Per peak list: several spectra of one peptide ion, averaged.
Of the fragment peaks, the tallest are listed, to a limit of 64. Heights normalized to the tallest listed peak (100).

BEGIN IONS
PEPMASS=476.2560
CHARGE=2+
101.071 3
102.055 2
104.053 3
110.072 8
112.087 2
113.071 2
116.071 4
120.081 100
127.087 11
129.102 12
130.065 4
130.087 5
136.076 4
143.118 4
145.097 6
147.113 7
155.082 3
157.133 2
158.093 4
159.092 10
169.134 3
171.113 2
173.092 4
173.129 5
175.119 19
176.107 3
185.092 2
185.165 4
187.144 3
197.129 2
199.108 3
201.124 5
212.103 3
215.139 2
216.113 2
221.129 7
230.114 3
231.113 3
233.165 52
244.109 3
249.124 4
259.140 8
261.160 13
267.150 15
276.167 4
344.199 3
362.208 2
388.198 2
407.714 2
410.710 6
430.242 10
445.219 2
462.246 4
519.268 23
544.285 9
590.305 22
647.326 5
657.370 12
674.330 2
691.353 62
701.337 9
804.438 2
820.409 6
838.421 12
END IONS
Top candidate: LFTAGWTR, near certain, 99%
Modified residues: none; Molecular formula: C45H66N12O11; Explained intensity: 69%; Backbone bonds with an ion: 7 of 7; Residues the ladder does not order: none
What each peak is: 112.087 -> R-NH3 immonium, 120.081 -> F immonium, 145.097 -> TA-CO internal, 155.082 -> TA-H2O internal, 158.093 -> y1-NH3, 159.092 -> W immonium, 173.092 -> TA internal, 175.119 -> y1, 212.103 -> TAG-H2O internal, 216.113 -> GW-CO internal, 221.129 -> FT-CO internal, 230.114 -> TAG internal, 231.113 -> FT-H2O internal, 233.165 -> a2, 244.109 -> GW internal, 249.124 -> FT internal, 259.140 -> y2-NH3, 261.160 -> b2, 276.167 -> y2, 344.199 -> b3-H2O, 362.208 -> b3, 410.710 -> y7-H2O(2+), 445.219 -> y3-NH3, 462.246 -> y3, 519.268 -> y4, 590.305 -> y5, 674.330 -> y6-NH3, 691.353 -> y6, 820.409 -> y7-H2O, 838.421 -> y7

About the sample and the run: The sample under study is from Escherichia coli. How were the ions fragmented? By HCD.